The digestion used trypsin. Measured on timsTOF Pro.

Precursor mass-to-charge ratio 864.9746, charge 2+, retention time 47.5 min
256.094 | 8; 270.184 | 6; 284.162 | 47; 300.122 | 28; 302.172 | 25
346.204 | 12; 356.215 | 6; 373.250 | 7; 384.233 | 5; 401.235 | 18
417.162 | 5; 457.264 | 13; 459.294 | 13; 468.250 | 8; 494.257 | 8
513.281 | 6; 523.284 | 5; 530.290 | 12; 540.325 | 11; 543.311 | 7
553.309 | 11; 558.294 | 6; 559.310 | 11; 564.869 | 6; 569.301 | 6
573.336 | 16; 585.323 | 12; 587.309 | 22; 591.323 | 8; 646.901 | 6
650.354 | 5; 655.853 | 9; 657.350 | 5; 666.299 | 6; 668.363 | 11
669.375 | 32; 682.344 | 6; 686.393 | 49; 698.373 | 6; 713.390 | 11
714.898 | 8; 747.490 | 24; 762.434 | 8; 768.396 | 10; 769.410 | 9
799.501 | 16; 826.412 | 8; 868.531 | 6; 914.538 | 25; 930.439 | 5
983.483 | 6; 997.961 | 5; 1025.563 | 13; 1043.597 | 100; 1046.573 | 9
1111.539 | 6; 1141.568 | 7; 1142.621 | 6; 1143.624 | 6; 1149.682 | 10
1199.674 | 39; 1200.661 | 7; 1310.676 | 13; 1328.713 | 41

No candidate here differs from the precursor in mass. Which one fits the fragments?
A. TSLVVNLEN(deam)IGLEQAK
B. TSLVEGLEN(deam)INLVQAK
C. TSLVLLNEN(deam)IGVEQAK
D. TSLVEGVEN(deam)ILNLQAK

Option D.

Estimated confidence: almost certain
Identified fragments:
346.204 → y3
459.294 → y4
573.336 → y5
799.501 → y7
914.538 → y8
1142.621 → y10
1199.674 → y11
1328.713 → y12
302.172 → b3
401.235 → b4
530.290 → b5
587.309 → b6
930.439 → b9
1025.563 → y9-H2O
513.281 → y9-H2O^2
591.323 → y11-H2O^2
1310.676 → y12-H2O
655.853 → y12-H2O^2
762.434 → y14-NH3^2
284.162 → b3-H2O
569.301 → b6-H2O
668.363 → b7-H2O
559.310 → a6
1143.624 → y10 13C